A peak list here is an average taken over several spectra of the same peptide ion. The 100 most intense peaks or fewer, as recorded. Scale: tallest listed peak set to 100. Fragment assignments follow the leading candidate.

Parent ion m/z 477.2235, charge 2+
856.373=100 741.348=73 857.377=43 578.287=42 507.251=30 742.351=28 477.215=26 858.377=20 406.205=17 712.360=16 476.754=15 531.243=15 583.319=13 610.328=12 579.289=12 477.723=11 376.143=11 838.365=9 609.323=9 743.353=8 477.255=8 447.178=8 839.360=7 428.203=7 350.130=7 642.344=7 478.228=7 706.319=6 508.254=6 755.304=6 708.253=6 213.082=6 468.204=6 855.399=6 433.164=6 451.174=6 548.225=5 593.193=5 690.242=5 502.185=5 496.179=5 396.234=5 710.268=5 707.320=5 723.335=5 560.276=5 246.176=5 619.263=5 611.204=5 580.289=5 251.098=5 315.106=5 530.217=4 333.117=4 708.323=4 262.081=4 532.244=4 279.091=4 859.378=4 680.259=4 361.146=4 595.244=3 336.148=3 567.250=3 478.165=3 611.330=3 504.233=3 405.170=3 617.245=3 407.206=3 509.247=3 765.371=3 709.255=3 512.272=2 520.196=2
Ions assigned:
246.18  y(2)
406.21  y(3)
507.25  y(4)
578.29  y(5)
741.35  y(6)
856.37  y(7)
213.08  b(2)
376.14  b(3)
447.18  b(4)
548.23  b(5)
708.25  b(6)
560.28  y(5)-18
723.34  y(6)-18
838.37  y(7)-18
530.22  b(5)-18
690.24  b(6)-18
680.26  a(6)
468.20  prec-18^2+
477.22  prec^2+
251.10  internal-DY-28
262.08  internal-TC[Carbamidomethyl]
279.09  internal-DY
315.11  internal-ATC[Carbamidomethyl]-18
333.12  internal-ATC[Carbamidomethyl]
336.15  internal-YAT
350.13  internal-DYA
361.15  internal-TC[Carbamidomethyl]V
451.17  internal-DYAT
496.18  internal-YATC[Carbamidomethyl]
407.21  y(3) isotope
477.72  prec^2+ isotope
478.23  prec^2+ 2nd isotope
508.25  y(4) isotope
579.29  y(5) isotope
580.29  y(5) 2nd isotope
709.26  b(6) isotope
742.35  y(6) isotope
743.35  y(6) 2nd isotope
839.36  y(7)-18 isotope
857.38  y(7) isotope
858.38  y(7) 2nd isotope
859.38  y(7) 3rd isotope
Top candidate: PDYATC[Carbamidomethyl]VK (near certain)
Mods: carbamidomethylation on C6; Chemical formula: C41H64N10O14S; Intensity explained: 74%; Bond coverage: 6 of 7

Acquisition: Sample from Zea mays. Spectra were acquired by CID fragmentation.